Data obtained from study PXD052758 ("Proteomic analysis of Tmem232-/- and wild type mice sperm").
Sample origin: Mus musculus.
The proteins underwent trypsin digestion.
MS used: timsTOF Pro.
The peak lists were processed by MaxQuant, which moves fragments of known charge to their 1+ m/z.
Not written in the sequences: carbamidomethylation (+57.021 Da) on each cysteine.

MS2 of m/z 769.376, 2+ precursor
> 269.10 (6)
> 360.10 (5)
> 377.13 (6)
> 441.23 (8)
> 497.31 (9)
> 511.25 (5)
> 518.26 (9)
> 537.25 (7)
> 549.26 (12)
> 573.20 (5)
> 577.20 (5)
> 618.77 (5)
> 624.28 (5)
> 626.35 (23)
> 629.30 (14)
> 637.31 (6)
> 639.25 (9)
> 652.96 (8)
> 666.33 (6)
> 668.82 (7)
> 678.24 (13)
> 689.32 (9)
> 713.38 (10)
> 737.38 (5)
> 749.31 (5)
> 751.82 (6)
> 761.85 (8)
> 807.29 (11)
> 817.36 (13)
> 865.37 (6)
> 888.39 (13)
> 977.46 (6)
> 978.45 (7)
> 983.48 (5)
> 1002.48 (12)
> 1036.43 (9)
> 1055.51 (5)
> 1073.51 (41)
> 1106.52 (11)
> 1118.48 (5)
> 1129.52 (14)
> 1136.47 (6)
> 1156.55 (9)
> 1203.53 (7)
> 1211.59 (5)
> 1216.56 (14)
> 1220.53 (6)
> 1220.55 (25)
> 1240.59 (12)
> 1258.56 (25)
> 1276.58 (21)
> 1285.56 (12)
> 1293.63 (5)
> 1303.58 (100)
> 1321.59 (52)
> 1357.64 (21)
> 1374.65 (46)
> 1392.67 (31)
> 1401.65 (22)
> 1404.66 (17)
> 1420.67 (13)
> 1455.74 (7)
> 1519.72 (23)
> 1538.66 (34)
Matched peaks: 1303.58 = b13-H2O | 1321.59 = b13 | 1073.51 = b11 | 1392.67 = a14 | 1220.55 = b12 | 626.35 = b6 | 1420.67 = b14 | 1002.48 = b10 | 713.38 = b7 | 518.26 = y5-H2O | 1156.55 = b12-CH4SO | 497.31 = b5 | 1203.53 = b12-NH3 | 737.38 = prec-CH4SO 2+ | 1055.51 = b11-H2O
What it could be: {"GKPTLESSSDAM[Oxidation]TVV": "confident, 99%"}
PTMs: oxidation on M12
Calculated mass: 1536.7341 Da
Taxon: Mus musculus
Precursor neutral mass: 1536.737 Da
Cleavage: one end was not made by the enzyme
Residues the ladder does not order: G1-L5, S8-D10